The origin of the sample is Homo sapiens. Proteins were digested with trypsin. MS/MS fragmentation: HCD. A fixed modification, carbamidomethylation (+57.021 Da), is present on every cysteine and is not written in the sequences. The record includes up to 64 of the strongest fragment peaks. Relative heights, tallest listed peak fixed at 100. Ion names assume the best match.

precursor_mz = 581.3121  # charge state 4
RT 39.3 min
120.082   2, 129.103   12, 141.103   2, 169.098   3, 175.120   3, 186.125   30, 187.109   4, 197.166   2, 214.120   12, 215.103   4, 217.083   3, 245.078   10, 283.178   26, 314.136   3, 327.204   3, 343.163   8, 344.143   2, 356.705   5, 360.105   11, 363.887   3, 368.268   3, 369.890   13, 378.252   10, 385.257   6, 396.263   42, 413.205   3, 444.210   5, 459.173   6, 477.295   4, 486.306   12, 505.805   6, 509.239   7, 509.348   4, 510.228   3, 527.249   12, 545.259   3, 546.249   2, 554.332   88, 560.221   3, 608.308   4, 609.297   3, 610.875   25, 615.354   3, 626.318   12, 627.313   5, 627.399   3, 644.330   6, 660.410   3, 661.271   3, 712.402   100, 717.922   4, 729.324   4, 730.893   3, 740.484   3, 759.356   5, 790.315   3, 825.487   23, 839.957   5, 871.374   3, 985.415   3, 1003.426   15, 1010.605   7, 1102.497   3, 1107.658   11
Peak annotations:
175.120,y1 +R
385.257,y3 +PL
486.306,y4 +T
615.354,y5 +E
712.402,y6 +P
356.705,y6++
825.487,y7 +L
477.295,y8++ +K
1010.605,y9 +G
505.805,y9++
1107.658,y10 +P
554.332,y10++
369.890,y10+++
610.875,y11++ +L
660.410,y12++ +V
717.922,y13++ +D
839.957,y15++ +DE
214.120,b2 +NV
343.163,b3 +E
444.210,b4 +T
545.259,b5 +T
644.330,b6 +V
759.356,b7 +D
1003.426,b9 +ED
1102.497,b10 +V
527.249,b5-H2O
626.318,b6-H2O
871.374,b8-NH3
985.415,b9-H2O
186.125,a2
187.109,internal VD-CO
215.103,internal VD
217.083,internal DE-CO
245.078,internal DE
283.178,internal PGK
360.105,internal DED
396.263,internal LPGK
459.173,internal VDED
Top hit: NVETTVDEDVLPGKLPETPLR
Confidence: 0.99
PTMs: none
Elemental formula: C101H168N26O36
Theoretical neutral mass: 2321.2115 Da
Precursor mass error: +3.4 ppm
Taxon: Homo sapiens
Residues whose order the peaks leave open: N1-V2, P19-L20